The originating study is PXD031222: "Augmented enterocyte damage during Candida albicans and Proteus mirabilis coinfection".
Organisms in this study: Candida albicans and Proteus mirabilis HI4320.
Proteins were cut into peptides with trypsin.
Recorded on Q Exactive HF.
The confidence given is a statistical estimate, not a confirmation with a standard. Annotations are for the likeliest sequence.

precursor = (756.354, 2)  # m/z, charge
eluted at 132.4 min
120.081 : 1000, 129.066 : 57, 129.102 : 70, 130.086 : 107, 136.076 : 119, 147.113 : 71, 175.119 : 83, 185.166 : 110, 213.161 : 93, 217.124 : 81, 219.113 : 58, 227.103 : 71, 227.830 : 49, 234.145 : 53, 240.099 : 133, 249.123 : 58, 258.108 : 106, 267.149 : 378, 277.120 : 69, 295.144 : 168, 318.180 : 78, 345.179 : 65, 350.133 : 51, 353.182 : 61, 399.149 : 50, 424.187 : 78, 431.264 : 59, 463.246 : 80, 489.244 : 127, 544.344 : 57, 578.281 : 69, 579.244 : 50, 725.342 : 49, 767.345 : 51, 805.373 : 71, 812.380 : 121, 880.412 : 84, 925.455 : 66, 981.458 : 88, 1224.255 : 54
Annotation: y1 +K at 147.11 | y2 +S at 234.15 | y4 +TQ at 463.25 | y5 +D at 578.28 | y6 +F at 725.34 | y7 +S at 812.38 | y8 +I at 925.46 | b2 +FF at 295.14 | b3 +E at 424.19 | y1-H2O at 129.10 | y1-NH3 at 130.09 | y3-NH3 at 345.18 | a2 at 267.15 | internal-FE-CO at 249.12 | internal-FE at 277.12 | internal-SFD at 350.13 | imm. F at 120.08 | imm. Y at 136.08
Top candidate: FFEYISFDTQSK, probability 99%
Modified residues: none; Calculated mass: 1510.6980 Da; Explained intensity: 62%; Bond coverage: 9 of 11; Protein match: Peptidase T (pepT, B4EVF6); Residues: 8-19; Protein's organism: Proteus mirabilis; Measured neutral mass: 1510.693 Da